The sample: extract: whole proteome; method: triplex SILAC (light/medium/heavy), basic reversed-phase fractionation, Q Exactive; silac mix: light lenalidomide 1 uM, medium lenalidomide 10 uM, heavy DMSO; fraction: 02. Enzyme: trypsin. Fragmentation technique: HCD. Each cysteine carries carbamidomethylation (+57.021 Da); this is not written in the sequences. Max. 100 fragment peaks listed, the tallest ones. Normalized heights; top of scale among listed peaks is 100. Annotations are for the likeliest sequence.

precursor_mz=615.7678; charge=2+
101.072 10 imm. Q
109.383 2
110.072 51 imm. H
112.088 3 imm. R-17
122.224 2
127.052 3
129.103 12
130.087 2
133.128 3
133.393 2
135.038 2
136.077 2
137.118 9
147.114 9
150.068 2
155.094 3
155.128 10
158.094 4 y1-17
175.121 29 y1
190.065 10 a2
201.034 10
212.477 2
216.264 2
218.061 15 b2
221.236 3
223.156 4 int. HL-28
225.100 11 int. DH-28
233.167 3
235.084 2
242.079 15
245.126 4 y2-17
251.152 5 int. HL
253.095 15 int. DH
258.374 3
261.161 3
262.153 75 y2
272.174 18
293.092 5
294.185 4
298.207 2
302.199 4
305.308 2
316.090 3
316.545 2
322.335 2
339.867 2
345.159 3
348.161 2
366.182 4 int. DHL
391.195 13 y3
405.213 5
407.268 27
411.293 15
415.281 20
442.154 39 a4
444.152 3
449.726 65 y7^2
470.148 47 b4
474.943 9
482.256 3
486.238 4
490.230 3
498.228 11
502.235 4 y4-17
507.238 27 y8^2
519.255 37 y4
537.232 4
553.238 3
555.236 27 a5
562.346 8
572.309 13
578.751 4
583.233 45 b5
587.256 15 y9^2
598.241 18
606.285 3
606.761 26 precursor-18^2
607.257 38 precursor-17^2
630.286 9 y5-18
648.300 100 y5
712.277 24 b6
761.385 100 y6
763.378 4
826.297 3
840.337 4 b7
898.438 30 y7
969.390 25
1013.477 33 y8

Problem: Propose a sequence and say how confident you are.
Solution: GCDHLEQESR
Conf.: firm

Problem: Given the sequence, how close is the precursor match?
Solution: m/z calculated: 615.7620. Resulting error: +9.4 ppm.

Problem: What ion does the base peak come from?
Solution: Identity of m/z 648.300: y5 - the last 5 residues (EQESR), charge 1+.

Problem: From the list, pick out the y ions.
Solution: y1, y2, y3, y4, y5, y6, y7, y8 and y9.

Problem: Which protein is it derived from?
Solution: Sentrin-specific protease 7 (SENP7, Q9BQF6), residues 273 to 282.